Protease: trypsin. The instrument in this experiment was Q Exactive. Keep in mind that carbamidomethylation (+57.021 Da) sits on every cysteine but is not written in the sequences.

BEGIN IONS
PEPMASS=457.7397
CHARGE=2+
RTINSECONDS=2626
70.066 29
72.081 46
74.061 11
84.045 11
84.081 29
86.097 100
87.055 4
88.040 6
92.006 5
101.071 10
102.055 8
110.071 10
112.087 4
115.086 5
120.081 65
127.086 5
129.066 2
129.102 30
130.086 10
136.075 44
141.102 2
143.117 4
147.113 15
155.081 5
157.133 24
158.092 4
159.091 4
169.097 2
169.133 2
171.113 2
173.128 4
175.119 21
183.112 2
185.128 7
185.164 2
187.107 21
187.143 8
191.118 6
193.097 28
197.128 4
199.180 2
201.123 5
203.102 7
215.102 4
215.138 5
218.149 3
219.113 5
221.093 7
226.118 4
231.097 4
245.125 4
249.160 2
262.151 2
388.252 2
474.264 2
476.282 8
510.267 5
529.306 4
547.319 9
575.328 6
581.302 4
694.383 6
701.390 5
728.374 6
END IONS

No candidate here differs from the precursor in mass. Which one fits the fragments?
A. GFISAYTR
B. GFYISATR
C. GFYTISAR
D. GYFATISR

Best fit: D

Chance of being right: 98%
Interpreted peaks: y1+ = 175.119 | y2+ = 262.151 | y4+ = 476.282 | y5+ = 547.319 | y6+ = 694.383 | b2+ = 221.093 | y1-NH3+ = 158.092 | y2-NH3+ = 245.125 | y5-H2O+ = 529.306 | a2+ = 193.097 | internal IS-CO = 173.128 | internal IS-H2O = 183.112 | internal TI-CO = 187.143 | internal FA-CO = 191.118 | internal TI-H2O = 197.128 | internal IS = 201.123 | internal TI = 215.138 | internal FA = 219.113 | T immonium = 74.061 | L/I immonium = 86.097 | R-NH3 immonium = 112.087 | F immonium = 120.081 | Y immonium = 136.075